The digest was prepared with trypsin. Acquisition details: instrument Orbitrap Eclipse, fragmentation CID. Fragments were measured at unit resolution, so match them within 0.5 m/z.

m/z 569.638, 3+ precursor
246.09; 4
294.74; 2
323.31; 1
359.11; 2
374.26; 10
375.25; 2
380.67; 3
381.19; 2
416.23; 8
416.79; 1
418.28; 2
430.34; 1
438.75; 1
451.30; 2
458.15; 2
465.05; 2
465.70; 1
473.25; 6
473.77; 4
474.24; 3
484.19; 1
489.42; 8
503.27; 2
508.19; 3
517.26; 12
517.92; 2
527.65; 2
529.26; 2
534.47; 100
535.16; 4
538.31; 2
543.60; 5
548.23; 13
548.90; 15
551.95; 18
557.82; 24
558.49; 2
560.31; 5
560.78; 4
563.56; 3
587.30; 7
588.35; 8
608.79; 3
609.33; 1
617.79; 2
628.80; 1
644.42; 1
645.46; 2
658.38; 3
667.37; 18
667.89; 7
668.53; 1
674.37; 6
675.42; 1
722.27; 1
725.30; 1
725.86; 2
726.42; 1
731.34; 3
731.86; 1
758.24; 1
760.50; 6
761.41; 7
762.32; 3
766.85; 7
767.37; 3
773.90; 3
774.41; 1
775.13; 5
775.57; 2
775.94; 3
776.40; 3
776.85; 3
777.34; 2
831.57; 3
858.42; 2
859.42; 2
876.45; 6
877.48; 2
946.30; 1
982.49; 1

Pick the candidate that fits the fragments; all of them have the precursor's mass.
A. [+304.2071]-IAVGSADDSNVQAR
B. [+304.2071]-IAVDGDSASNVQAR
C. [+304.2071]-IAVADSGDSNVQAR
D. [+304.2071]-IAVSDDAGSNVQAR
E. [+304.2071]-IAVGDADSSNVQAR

E
b and y ions matched to peaks: 11 for A, 14 for B, 12 for C, 13 for D and 19 for E.

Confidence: very high, 99%
Ions assigned: [(667.37, "b11++"), (551.95, "b9-H2O++ or y11-NH3++"), (517.26, "b8++"), (374.26, "y3"), (588.35, "b3"), (489.42, "b2"), (761.41, "y7"), (587.30, "y5"), (760.50, "b5"), (674.37, "y6"), (473.25, "y4"), (876.45, "y8"), (246.09, "y2"), (762.32, "y7 13C"), (831.57, "b6"), (381.19, "y7++"), (859.42, "y8-NH3"), (375.25, "y3 13C"), (877.48, "y8 13C"), (675.42, "y6 13C")]